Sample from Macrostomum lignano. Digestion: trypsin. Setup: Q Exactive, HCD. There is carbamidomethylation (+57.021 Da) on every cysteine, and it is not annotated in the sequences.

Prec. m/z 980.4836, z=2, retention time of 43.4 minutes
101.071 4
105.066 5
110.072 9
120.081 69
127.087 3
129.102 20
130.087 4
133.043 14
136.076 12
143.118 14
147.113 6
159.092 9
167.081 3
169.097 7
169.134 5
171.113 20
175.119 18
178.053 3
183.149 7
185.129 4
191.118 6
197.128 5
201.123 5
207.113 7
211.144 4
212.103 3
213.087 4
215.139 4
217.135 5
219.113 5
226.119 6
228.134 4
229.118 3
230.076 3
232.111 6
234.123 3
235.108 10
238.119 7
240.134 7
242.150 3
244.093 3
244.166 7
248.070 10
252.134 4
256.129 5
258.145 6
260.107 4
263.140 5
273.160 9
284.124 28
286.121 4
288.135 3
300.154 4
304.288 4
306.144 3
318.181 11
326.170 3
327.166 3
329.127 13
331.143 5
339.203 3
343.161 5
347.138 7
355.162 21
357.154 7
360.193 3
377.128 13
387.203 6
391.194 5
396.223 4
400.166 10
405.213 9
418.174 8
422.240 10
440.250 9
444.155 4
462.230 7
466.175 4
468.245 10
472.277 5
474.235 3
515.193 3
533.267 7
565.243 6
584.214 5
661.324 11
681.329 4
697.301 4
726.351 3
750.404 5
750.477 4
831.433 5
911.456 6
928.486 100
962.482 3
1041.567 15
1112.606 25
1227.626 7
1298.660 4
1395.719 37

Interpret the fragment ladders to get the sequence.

Precursor record: m/z 980.4836 | charge 2+ | neutral mass 1958.953 Da.

y series read C-terminus first; origin at water plus a proton (19.018):
y1 175.119: +156.101 = R
y3 391.194: +216.075 = a gap (could be D + T, or E + S, in either order)
y4 462.230: +71.036 = A
y5 533.267: +71.037 = A
y6 661.324: +128.057 = Q
y8 831.433: +170.109 = a gap (could be A + V, or G + L/I, in either order)
y9 928.486: +97.053 = P
y10 1041.567: +113.081 = L/I
y11 1112.606: +71.039 = A
y12 1227.626: +115.020 = D
y13 1298.660: +71.034 = A
y14 1395.719: +97.059 = P
From the final y ion to the whole peptide (MH+): 564.24 = a stretch of undetermined residues

b ions read from the N-terminal end; the starting point is a proton (1.007):
b2 171.113: +170.106 = a gap (could be A + V, or G + L/I, in either order)
b3 318.181: +147.068 = F
b4 405.213: +87.032 = S
b5 565.243: +160.030 = C(+57.02)

What the steps support is <gap 170.106>FSCPADALP<gap 170.109>QAA<gap 216.075>R; they leave the rest open. L stands for leucine or isoleucine, which have the same mass.

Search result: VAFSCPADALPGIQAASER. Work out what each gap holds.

170.106 = VA (calculated 170.106)
170.109 = GI (calculated 170.106)
216.075 = SE (calculated 216.075)
Peptide mass: 1958.952 Da (calculated).

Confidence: confident
Annotated peaks: 101.071 -> immonium Q | 120.081 -> immonium F | 133.043 -> immonium C(cam) | 143.118 -> a2 | 169.097 -> internal PA | 171.113 -> b2 | 175.119 -> y1 | 183.149 -> internal LP-CO | 185.129 -> internal AL | 191.118 -> internal AF-CO | 207.113 -> internal FS-CO | 211.144 -> internal LP | 219.113 -> internal AF | 235.108 -> internal FS | 242.150 -> internal IQ | 248.070 -> internal SC | 284.124 -> internal PAD | 288.135 -> internal AFS-H2O | 300.154 -> internal DAL | 306.144 -> internal AFS | 318.181 -> b3 | 329.127 -> internal CPA | 339.203 -> internal ALPG | 355.162 -> internal PADA | 387.203 -> b4-H2O | 391.194 -> y3 | 396.223 -> internal PGIQ | 405.213 -> b4 | 444.155 -> internal CPAD | 462.230 -> y4 | 466.175 -> internal AFSC | 468.245 -> internal PADAL | 533.267 -> y5 | 565.243 -> b5 | 661.324 -> y6 | 831.433 -> y8 | 911.456 -> y9-NH3 | 928.486 -> y9 | 1041.567 -> y10 | 1112.606 -> y11 | 1227.626 -> y12 | 1298.660 -> y13 | 1395.719 -> y14